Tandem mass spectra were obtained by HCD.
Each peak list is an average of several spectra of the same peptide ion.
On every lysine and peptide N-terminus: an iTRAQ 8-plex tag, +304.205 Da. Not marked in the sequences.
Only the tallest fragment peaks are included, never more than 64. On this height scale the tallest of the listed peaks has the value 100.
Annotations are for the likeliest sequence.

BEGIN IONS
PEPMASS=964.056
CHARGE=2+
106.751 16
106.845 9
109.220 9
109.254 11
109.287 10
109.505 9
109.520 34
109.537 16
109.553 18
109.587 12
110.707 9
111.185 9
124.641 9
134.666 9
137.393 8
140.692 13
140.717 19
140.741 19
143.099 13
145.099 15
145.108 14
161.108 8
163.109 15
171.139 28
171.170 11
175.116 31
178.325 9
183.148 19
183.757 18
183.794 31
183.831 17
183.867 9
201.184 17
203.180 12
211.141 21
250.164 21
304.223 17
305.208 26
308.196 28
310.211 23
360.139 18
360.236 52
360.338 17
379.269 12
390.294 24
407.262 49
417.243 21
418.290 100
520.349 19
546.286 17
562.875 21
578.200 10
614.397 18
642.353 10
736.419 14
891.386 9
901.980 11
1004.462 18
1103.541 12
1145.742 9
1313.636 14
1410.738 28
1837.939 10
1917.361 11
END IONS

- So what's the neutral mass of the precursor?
  Mass (neutral) 1926.097 Da, computed as (m/z − 1.00728) × 2.

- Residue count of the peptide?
  Number of residues: 14.

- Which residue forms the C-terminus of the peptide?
  Arginine, i.e. R.

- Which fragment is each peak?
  {"175.116": "y1", "305.208": "tag ion", "308.196": "internal PPL", "310.211": "internal PLV", "390.294": "a1", "407.262": "internal VPPL", "417.243": "y3", "418.290": "b1", "546.286": "y4", "614.397": "b3", "891.386": "y7", "1004.462": "y8", "1103.541": "y9", "1313.636": "y11", "1410.738": "y12"}

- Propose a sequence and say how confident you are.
  IVPPLVISEEEIER
Assignment confidence: high
Could also be: none

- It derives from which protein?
  Acetylornithine aminotransferase, chloroplastic/mitochondrial (WIN1, Q9M8M7), residues 431 to 444.